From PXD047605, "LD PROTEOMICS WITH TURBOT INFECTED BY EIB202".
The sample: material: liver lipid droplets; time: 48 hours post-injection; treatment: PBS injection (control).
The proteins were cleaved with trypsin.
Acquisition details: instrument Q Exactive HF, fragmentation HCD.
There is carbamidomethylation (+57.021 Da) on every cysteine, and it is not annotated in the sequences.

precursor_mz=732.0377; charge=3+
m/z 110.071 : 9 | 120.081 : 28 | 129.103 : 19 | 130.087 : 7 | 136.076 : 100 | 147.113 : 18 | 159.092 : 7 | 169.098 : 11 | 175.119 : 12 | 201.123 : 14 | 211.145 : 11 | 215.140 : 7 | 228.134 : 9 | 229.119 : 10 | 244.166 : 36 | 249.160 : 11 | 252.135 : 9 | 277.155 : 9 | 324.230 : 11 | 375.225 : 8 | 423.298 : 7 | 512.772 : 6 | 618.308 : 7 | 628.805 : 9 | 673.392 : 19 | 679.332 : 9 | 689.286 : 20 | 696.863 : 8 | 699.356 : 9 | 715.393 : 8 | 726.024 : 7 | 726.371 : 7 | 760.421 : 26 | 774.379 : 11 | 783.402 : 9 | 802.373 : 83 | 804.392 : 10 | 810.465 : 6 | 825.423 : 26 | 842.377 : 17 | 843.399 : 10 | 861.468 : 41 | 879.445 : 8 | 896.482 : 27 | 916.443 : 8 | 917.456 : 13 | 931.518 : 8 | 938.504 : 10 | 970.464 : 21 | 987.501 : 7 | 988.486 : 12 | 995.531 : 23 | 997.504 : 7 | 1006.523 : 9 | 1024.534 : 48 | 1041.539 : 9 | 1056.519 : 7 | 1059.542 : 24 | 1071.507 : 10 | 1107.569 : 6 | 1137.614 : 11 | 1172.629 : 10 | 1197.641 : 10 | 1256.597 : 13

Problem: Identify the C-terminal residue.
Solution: Lysine, i.e. K.

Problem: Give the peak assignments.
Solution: 147.11 (y1 +K), 375.23 (y3 +EV), 825.42 (y7), 938.50 (y8 +L), 995.53 (y9 +G), 696.86 (y13^2), 689.29 (b5), 802.37 (b6 +L), 970.46 (b8 +PA), 1071.51 (b9 +T), 1256.60 (b11 +QG), 628.81 (b11^2), 129.10 (y1-18), 130.09 (y1-17), 774.38 (a6), 726.02 (parent-18^3), 726.37 (parent-17^3), 228.13 (GLG internal), 120.08 (imm. F), 136.08 (imm. Y)

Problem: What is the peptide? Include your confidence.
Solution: [Gln->pyro-Glu]-QREEYLPATQGLGM[Oxidation]FVEVK
P(correct): 0.90

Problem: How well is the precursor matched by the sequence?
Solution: Referenced to the computed m/z of 732.0331, the error is +6.2 ppm.

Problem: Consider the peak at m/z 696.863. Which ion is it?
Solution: m/z 696.863 is identified as y13^2, representing the last 13 residues (PATQGLGMFVEVK), charge 2+.

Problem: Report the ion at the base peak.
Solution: Ion: imm. Y. m/z: 136.076. Corresponds to the immonium ion of tyrosine.

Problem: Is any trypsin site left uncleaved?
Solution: Yes; the enzyme missed 1, after R2.